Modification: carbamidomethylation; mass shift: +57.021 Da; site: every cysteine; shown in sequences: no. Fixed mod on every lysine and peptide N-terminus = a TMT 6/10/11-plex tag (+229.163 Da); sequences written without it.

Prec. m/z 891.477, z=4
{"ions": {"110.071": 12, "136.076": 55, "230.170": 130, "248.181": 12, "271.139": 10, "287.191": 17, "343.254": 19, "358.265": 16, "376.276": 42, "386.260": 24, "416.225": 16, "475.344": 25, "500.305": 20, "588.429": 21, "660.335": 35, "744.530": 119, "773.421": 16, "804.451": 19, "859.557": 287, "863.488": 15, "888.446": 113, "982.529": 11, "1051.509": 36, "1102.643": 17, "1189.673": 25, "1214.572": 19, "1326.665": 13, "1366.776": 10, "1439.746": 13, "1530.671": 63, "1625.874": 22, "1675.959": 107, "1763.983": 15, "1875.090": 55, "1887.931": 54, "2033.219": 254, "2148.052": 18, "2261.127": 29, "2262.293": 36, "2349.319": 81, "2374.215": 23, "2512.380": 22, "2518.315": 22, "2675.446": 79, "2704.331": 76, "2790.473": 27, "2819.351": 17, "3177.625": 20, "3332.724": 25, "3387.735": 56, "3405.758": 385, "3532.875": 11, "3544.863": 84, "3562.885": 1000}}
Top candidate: GVNCIDYYSGGDKPYLISGADDRLVK (prob. 99%)
Mods: only the fixed ones
Chemical formula: C150[13C]12H255N36[15N]3O48S
Intensity explained: 78%
Protein match: Coatomer subunit beta' (COPB2, P35606)
Residues: 187-212
Species: Homo sapiens
Interpreted peaks: 376.276 is y1; 475.344 is y2; 588.429 is y3; 744.530 is y4; 859.557 is y5; 1102.643 is y8; 1189.673 is y9; 1675.959 is y13; 2033.219 is y14; 2262.293 is y17; 2349.319 is y18; 2512.380 is y19; 2675.446 is y20; 2790.473 is y21; 3177.625 is y24; 287.191 is b1; 386.260 is b2; 500.305 is b3; 660.335 is b4; 773.421 is b5; 888.446 is b6; 1051.509 is b7; 1214.572 is b8; 1530.671 is b12; 1887.931 is b13; 2148.052 is b15; 2261.127 is b16; 2374.215 is b17; 2704.331 is b21; 2819.351 is b22; 358.265 is a2; 3562.885 is p; 136.076 is immonium Y; 230.170 is tag ion

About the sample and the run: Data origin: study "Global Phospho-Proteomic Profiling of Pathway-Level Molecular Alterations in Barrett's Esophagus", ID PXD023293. This sample is of Homo sapiens origin. Cleavage enzyme: trypsin. Acquired on Q Exactive HF-X. Fragments with a clear isotope pattern were recalculated as singly charged ions.